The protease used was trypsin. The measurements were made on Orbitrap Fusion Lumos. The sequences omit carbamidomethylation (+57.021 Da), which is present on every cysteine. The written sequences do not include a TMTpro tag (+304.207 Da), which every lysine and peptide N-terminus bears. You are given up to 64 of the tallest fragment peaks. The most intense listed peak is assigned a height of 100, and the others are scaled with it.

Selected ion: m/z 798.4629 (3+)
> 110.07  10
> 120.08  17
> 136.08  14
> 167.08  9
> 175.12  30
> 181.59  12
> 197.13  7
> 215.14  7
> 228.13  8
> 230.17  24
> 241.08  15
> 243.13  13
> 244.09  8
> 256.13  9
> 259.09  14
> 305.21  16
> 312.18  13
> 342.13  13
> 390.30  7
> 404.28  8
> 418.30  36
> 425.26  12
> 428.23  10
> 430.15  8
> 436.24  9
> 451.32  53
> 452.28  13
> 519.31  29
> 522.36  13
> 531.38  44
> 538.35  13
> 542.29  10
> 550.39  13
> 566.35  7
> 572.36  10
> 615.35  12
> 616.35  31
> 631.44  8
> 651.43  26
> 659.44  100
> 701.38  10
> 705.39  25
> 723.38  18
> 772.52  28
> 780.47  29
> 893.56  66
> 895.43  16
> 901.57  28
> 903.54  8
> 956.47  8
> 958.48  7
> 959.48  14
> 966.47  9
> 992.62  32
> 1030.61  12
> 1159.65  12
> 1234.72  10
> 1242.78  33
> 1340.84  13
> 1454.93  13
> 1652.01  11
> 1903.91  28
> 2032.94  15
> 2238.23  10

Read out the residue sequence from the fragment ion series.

With m/z 798.4629 and charge 3+, the precursor has a neutral mass of 2392.367 Da.

y series, reading in from the C-terminus, initial value water plus a proton (19.018):
y1 175.12: +156.10 = R
y2 312.18: +137.06 = H
y3 425.26: +113.08 = L/I
y4 538.35: +113.09 = L/I
y5 651.43: +113.08 = L/I
y6 780.47: +129.04 = E
y7 893.56: +113.09 = L/I
y8 992.62: +99.06 = V
y10 1234.72: +242.10 = possibly N + Q
From the final y ion to the whole peptide (MH+): 1158.65 = an unresolved gap

We read the b series from the N-terminus, starting from a proton (1.007):
b1 418.30: +417.29 = L/I with the terminal +304.21
b2 531.38: +113.08 = L/I
b3 659.44: +128.06 = Q
b4 772.52: +113.08 = L/I
b5 901.57: +129.05 = E
b6 1030.61: +129.04 = E
b7 1159.65: +129.04 = E

Partial sequence: LLQLEEE<gap 242.10>VLELLLHR. Mass does not tell L from I, so L stands for either.

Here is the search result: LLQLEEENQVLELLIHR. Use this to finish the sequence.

242.10 Da is NQ, whose residues add up to 242.102.
Peptide mass: 2392.365 Da (calculated).

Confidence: 99%
Explained peaks:
110.07  imm(H)
175.12  y1
215.14  internal LE-CO
228.13  internal QV
241.08  internal EE-H2O
243.13  internal LE
244.09  internal EN
259.09  internal EE
305.21  cleaved tag
312.18  y2
390.30  a1
418.30  b1
425.26  y3
531.38  b2
538.35  y4
631.44  a3
651.43  y5
659.44  b3
772.52  b4
780.47  y6
893.56  y7
901.57  b5
992.62  y8
1030.61  b6
1159.65  b7
1234.72  y10